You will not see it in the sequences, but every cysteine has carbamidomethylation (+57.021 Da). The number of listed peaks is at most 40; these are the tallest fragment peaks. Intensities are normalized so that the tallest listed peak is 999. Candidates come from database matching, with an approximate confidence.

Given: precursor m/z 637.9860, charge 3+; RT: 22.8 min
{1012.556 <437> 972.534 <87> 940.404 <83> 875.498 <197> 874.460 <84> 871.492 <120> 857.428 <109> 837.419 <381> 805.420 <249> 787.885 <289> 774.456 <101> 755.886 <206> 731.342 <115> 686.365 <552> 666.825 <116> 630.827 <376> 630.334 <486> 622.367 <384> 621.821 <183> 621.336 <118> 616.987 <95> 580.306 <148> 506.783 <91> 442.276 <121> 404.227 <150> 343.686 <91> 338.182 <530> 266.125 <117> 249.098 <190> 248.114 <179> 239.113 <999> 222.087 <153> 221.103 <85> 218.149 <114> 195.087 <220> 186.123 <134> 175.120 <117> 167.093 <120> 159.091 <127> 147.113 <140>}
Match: THVLECEATGKPM[+15.9949]PVAR (99%)
Molecular formula: C80H134N24O26S2 | Theoretical neutral mass: 1910.9343 Da | Error: +1.0 ppm | Bond coverage: 8 of 16 | Neutral mass: 1910.936 Da
Fragment assignments:
* 175.120 = y1
* 442.276 = y4
* 686.365 = y6
* 343.686 = y6^2
* 972.534 = y9
* 666.825 = y12^2
* 731.342 = y13^2
* 787.885 = y14^2
* 837.419 = y15^2
* 239.113 = b2
* 338.182 = b3
* 580.306 = b5
* 622.367 = y6-CH4SO
* 755.886 = y14-CH4SO^2
* 805.420 = y15-CH4SO^2
* 221.103 = b2-H2O
* 186.123 = int GK

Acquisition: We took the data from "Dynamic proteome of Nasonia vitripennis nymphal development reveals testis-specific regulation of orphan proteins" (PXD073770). organism=Nasonia vitripennis. The digestion used trypsin. The instrument used was Q Exactive HF.